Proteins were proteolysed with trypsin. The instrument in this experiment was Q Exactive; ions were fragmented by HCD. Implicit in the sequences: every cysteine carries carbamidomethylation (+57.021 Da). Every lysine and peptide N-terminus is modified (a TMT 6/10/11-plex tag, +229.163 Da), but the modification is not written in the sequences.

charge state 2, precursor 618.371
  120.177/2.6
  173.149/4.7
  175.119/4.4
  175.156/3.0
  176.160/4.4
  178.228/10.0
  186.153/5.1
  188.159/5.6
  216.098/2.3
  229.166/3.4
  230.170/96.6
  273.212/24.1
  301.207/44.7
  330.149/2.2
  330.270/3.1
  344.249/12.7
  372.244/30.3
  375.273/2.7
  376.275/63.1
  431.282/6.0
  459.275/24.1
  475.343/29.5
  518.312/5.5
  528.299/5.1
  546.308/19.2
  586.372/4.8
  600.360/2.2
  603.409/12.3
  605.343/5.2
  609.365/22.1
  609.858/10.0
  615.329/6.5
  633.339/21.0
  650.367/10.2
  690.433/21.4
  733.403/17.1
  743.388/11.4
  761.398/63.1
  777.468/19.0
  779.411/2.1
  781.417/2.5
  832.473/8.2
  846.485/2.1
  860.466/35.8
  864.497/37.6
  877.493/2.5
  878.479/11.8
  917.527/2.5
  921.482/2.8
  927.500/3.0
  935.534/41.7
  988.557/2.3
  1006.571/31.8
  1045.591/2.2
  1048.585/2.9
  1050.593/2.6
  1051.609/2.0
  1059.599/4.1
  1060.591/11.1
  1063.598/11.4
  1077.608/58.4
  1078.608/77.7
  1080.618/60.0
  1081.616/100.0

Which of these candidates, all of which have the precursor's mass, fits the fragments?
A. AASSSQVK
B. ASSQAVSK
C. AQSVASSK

A. Matches (b and y ions) = 13 for A, 4 for B and 4 for C.

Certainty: 99%
Fragment ions:
216.098: int. SQ
230.170: intact tag
273.212: a1
301.207: b1
344.249: a2
372.244: b2
376.275: y1
431.282: a3
459.275: b3
475.343: y2
518.312: a4
528.299: b4-18
546.308: b4
586.372: y3-17
605.343: a5
609.365: prec-18(2+)
609.858: prec-17(2+)
615.329: b5-18
633.339: b5
690.433: y4
733.403: a6
743.388: b6-18
761.398: b6
777.468: y5
832.473: a7
846.485: y6-18
860.466: b7
864.497: y6
917.527: y7-18
935.534: y7